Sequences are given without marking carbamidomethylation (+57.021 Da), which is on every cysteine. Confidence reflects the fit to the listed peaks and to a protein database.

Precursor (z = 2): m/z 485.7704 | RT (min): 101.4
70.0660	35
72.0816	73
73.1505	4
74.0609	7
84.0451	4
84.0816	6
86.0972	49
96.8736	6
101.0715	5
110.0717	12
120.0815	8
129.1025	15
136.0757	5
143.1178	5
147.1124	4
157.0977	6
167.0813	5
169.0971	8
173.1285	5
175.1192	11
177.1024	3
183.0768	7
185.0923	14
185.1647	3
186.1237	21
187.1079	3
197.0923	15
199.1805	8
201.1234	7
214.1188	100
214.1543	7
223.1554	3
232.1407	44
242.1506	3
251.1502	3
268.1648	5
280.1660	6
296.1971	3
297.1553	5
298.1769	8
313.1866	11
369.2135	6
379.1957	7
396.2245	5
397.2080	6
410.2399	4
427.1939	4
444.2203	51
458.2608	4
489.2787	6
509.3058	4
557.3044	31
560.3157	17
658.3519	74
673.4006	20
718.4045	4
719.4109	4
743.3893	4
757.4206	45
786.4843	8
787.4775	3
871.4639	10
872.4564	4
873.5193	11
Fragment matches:
y(1): 175.12
y(2): 232.14
y(4): 444.22
y(5): 557.30
y(6): 658.35
y(7): 757.42
y(8): 871.46
b(2): 214.12
b(3): 313.19
y(4)-NH3: 427.19
b(2)-NH3: 197.09
b(4)-H2O: 396.22
b(4)-NH3: 397.21
b(5)-H2O: 509.31
a(2): 186.12
int VT-CO: 173.13
int VT: 201.12
imm P: 70.07
imm V: 72.08
imm T: 74.06
imm L/I: 86.10
Possible identities: {"VNVTLPDGR": "high"}
Monoisotopic mass: 969.5243 Da
Precursor mass error: +2.0 ppm
Matched intensity: 69%
Bonds covered: 7 of 8
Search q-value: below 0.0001
Precursor neutral mass: 969.526 Da

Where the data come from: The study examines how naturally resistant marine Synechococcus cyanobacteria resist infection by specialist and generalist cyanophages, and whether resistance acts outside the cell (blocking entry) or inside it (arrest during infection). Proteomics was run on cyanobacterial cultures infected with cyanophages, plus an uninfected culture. Experimental condition: organism: Synechococcus; treatment: cyanophage infection. The sample was digested using trypsin. For these measurements the instrument was Q Exactive and fragmentation was done by HCD.